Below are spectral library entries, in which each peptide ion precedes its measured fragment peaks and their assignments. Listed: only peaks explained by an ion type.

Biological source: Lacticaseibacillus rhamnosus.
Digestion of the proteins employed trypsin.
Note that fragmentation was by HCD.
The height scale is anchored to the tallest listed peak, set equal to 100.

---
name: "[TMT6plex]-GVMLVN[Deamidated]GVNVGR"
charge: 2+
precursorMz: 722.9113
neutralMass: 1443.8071
mz_values: [112.087, 158.092, 175.119, 215.113, 230.170, 287.191, 358.265, 386.260, 428.224, 517.300, 601.342, 630.387, 713.905, 716.368, 729.454, 844.480, 901.498, 928.514, 1000.572, 1114.615, 1115.617]
intensity_values: [4, 7, 21, 6, 26, 15, 12, 23, 6, 23, 100, 30, 13, 31, 22, 53, 10, 7, 6, 6, 7]
ion: ["immonium R-17", "y1-17", "y1", "y2-17", "whole tag", "b1", "a2", "b2", "y4-17", "b3", "y6", "b4", "precursor-18(2+)", "y7", "b5", "b6", "b7", "y9", "b8", "b9", "b9 isotope"]
Reliability: confident

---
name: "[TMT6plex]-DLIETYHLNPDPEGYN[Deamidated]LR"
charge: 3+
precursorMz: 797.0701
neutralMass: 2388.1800
mz_values: [110.071, 136.076, 175.119, 230.170, 288.203, 345.198, 458.283, 551.293, 562.215, 571.365, 607.834, 623.316, 664.857, 700.407, 770.894, 771.396, 783.447, 801.454, 849.410, 936.528, 946.508, 964.523, 1061.491, 1101.580, 1175.531, 1288.620]
intensity_values: [100, 26, 5, 9, 56, 6, 9, 28, 7, 9, 13, 7, 20, 16, 8, 10, 11, 30, 73, 12, 15, 42, 26, 6, 17, 10]
ion: ["immonium H", "immonium Y", "y1", "whole tag", "y2", "b1", "b2", "b7(2+)", "internal-PEGYN[Deamidated]", "b3", "b8(2+)", "y5", "b9(2+)", "b4", "b11(2+)", "b11(2+) isotope", "b5-18", "b5", "y7", "a6", "b6-18", "b6", "y9", "b7", "y10", "y11"]
Reliability: confident

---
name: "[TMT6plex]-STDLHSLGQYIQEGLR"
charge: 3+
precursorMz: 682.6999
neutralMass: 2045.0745
mz_values: [110.071, 175.119, 230.171, 392.213, 426.725, 435.730, 520.781, 533.277, 646.361, 677.028, 878.474, 1063.557, 1176.640, 1263.671]
intensity_values: [100, 13, 21, 51, 26, 48, 14, 75, 61, 16, 28, 49, 28, 27]
ion: ["immonium H", "y1", "whole tag", "b5(2+)", "b6-18(2+)", "b6(2+)", "b8(2+)", "b3", "b4", "precursor-17(3+)", "y7", "y9", "y10", "y11"]
Reliability: confident